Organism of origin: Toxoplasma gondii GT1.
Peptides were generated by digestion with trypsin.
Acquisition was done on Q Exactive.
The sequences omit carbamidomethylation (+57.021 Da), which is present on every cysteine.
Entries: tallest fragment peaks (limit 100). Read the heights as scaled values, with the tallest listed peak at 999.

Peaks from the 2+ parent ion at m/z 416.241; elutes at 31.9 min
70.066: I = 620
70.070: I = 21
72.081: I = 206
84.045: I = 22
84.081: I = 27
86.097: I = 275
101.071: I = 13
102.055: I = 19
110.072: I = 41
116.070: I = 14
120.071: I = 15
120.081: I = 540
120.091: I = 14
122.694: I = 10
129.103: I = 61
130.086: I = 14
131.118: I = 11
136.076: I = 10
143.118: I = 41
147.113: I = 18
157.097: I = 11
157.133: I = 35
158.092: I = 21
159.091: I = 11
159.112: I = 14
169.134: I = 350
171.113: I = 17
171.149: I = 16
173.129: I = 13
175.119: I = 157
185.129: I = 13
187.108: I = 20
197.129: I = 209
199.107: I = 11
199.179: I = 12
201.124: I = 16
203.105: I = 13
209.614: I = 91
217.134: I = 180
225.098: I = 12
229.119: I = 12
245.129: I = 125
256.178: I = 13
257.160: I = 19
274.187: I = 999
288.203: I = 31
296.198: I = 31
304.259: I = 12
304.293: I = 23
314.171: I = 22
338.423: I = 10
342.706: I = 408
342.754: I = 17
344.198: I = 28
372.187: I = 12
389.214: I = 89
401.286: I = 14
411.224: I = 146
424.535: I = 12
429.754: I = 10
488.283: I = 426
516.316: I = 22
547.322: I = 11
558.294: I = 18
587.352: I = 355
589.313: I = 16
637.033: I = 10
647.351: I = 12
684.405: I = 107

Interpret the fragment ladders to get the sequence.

Converting the precursor at m/z 416.241 (2+) to neutral mass gives 830.467 Da.

y fragments, read from the C-terminus, starting with one water and one proton (19.018):
y1 175.119: +156.101 = R
y2 274.187: +99.068 = V
y3 389.214: +115.027 = D
y4 488.283: +99.069 = V
y5 587.352: +99.069 = V
y6 684.405: +97.053 = P
Going from the last y ion to the whole peptide (MH+): 147.07 = F

b series, N-terminal residue first, counted from a proton (1.007):
b2 245.129: +244.122 = a gap consistent with F + P, or L/I + M
b3 344.198: +99.069 = V
b5 558.294: +214.096 = a gap consistent with D + V
Step from the final b ion to the whole peptide (MH+ - H2O): 255.17 = a gap consistent with R + V

Peptide matched to the spectrum: FPVVDVR, computed mass 830.465 Da.

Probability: 0.99
Labelled peaks:
274.187	y2+
70.066	P immonium
120.081	F immonium
488.283	y4+
342.706	y6++
587.352	y5+
169.134	internal PV-CO
197.129	internal PV
72.081	V immonium
217.134	a2+
175.119	y1+
411.224	internal PVVD
245.129	b2+
684.405	y6+
389.214	y3+
296.198	internal PVV
344.198	b3+
314.171	internal VVD
158.092	y1-NH3+
257.160	y2-NH3+
558.294	b5+
256.178	y2-H2O+
372.187	y3-NH3+